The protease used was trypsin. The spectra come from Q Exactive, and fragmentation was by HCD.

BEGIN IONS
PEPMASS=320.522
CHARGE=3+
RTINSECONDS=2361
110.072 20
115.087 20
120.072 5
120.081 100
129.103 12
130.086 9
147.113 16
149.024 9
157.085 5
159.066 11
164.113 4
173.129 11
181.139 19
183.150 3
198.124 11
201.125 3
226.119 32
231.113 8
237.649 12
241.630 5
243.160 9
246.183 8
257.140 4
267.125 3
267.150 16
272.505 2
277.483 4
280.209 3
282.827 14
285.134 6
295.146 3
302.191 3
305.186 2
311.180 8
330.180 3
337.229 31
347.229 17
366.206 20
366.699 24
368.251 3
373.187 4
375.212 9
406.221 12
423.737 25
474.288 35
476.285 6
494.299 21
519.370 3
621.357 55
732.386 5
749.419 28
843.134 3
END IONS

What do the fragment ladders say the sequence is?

At charge 3+, a precursor m/z of 320.522 gives a neutral mass of 958.544 Da.

y series (read from the C-terminus; start 19.018, water plus a proton):
y1 181.139: +162.121 = R(+6.02)
y2 280.209: +99.070 = V
y3 337.229: +57.020 = G
y4 474.288: +137.059 = H
y5 621.357: +147.069 = F
y6 749.419: +128.062 = Q
Last y ion to whole peptide (MH+): 210.13 = tentatively L/I + P, order unknown

Result: (210.13 Da)QFHGVR(+6), incomplete where a mass is shown.

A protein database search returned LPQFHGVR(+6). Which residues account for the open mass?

210.13 = LP (calculated 210.137)
Peptide mass: 958.544 Da (calculated).

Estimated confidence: high, 99%
Fragment assignments:
120.081	imm(F)
621.357	y_5
474.288	y_4
226.119	int. PQ
337.229	y_3
749.419	y_6
423.737	y_7²⁺
366.699	y_6-NH3²⁺
110.072	imm(H)
181.139	y_1
282.827	y_7³⁺
237.649	y_4²⁺
198.124	int. PQ-CO
375.212	y_6²⁺
311.180	y_5²⁺
285.134	int. FH
732.386	y_6-NH3
257.140	int. FH-CO
164.113	y_1-NH3
373.187	int. PQF
280.209	y_2
183.150	a_2